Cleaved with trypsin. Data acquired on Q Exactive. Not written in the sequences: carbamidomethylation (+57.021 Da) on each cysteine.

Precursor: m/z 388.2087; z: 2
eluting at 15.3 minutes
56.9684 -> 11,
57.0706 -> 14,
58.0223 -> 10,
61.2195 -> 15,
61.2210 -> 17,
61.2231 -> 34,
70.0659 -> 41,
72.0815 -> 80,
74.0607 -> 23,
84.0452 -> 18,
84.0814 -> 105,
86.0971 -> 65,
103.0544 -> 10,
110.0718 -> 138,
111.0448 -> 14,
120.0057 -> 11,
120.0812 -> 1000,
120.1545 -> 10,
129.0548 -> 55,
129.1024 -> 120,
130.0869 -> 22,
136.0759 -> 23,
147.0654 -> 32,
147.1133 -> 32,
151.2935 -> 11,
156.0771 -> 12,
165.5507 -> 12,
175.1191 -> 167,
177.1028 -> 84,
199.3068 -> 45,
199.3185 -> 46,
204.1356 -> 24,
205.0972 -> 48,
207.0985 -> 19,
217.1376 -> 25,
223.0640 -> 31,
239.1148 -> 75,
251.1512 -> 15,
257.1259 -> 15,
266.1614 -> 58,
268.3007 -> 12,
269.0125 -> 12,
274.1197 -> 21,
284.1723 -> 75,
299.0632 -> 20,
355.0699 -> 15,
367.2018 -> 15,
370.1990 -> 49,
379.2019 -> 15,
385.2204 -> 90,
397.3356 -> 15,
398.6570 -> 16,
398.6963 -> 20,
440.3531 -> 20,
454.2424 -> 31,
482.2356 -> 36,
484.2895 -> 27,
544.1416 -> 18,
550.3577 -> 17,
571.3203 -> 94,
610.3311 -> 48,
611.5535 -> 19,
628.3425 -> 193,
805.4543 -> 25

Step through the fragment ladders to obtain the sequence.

From precursor m/z 388.2087 and charge 2+, the neutral mass comes to 774.403 Da.

Here is the y series, read from the C-terminus and starting from water plus a proton (19.018):
y1 147.1133: +128.0955 = K
y2 284.1723: +137.0590 = H
y3 385.2204: +101.0481 = T
y4 484.2895: +99.0691 = V
y5 571.3203: +87.0308 = S
y6 628.3425: +57.0222 = G
From the final y ion to the whole peptide (MH+): 147.07 = F

Answer: the peptide is FGSVTHK, with calculated mass 774.402 Da.

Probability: 99%
Fragment ions: Imm-F = 120.08, y6 = 628.34, Imm-H = 110.07, y1-H2O = 129.10, Imm-K-NH3 = 84.08, y5 = 571.32, y3 = 385.22, a2 = 177.10, Imm-V = 72.08, int(TH) = 239.11, y2 = 284.17, y2-H2O = 266.16, b2 = 205.10, y6-H2O = 610.33, y1 = 147.11, y4 = 484.29, Imm-T = 74.06, y1-NH3 = 130.09, b3-H2O = 274.12, p-H2O++ = 379.20